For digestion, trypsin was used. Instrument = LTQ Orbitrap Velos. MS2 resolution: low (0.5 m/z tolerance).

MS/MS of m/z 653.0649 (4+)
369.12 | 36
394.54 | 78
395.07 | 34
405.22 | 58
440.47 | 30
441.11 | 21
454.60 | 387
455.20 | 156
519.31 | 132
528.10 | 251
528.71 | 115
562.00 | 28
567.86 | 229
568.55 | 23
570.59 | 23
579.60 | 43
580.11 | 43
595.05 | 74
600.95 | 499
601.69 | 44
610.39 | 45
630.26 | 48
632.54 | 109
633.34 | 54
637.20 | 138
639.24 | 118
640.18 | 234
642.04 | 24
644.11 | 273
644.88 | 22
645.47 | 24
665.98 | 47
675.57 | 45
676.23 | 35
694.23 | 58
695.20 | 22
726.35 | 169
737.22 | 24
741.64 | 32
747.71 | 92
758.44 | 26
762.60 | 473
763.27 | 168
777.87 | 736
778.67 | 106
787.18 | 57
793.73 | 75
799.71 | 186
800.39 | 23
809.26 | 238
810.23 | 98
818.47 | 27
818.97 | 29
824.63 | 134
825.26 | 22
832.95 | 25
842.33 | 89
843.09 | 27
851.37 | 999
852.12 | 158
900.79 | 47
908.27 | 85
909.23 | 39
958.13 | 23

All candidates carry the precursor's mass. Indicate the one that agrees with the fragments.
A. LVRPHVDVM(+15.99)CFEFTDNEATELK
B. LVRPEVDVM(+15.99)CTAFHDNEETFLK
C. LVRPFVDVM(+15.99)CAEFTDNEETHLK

It's B: LVRPEVDVM(+15.99)CTAFHDNEETFLK.

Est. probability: 0.99
Interpreted peaks:
369.12,b3
454.60,b8++
600.95,y15+++
637.20,y5
726.35,y12++
777.87,y13++
799.71,y20+++ or b14-NH3++
809.26,b7
810.23,b7 13C
851.37,y14++